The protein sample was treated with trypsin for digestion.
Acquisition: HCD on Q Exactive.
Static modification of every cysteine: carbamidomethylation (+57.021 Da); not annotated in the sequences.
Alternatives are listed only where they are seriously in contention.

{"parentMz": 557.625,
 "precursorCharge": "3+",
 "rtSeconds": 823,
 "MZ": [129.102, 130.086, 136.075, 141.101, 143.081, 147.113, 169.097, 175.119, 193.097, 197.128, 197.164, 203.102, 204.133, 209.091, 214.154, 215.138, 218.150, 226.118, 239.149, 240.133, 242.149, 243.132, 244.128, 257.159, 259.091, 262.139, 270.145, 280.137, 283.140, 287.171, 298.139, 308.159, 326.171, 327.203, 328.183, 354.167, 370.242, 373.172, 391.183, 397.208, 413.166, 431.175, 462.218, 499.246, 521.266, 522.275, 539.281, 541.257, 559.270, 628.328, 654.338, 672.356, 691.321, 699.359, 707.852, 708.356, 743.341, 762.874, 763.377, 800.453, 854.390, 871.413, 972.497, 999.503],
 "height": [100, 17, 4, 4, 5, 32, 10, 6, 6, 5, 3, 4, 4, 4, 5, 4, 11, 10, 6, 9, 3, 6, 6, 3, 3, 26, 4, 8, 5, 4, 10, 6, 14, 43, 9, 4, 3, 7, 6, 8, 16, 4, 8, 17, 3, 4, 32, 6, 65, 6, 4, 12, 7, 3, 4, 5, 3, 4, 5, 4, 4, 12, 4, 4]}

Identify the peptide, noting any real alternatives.
KQLEEAGDKLPAEDK [very strong, 99%]

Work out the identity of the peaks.
y1 at 147.113; y2 at 262.139; y3 at 391.183; y4 at 462.218; y5 at 559.270; y5²⁺ at 280.137; y6 at 672.356; y7 at 800.453; y9 at 972.497; y10²⁺ at 522.275; y13²⁺ at 707.852; b2 at 257.159; b3 at 370.242; b5 at 628.328; b6 at 699.359; b8 at 871.413; b9 at 999.503; b14²⁺ at 762.874; y1-H2O at 129.102; y1-NH3 at 130.086; y2-H2O at 244.128; y3-H2O at 373.172; y5-H2O at 541.257; y6-H2O at 654.338; y14-NH3²⁺ at 763.377; b2-H2O at 239.149; b2-NH3 at 240.133; b8-NH3 at 854.390; internal PA-CO at 141.101; internal PA at 169.097; internal QL-CO at 214.154; internal LE-CO at 215.138; internal QL at 242.149; internal LE at 243.132; internal EE at 259.091; internal PAE at 298.139; internal PAED at 413.166; y13²⁺ iso1 at 708.356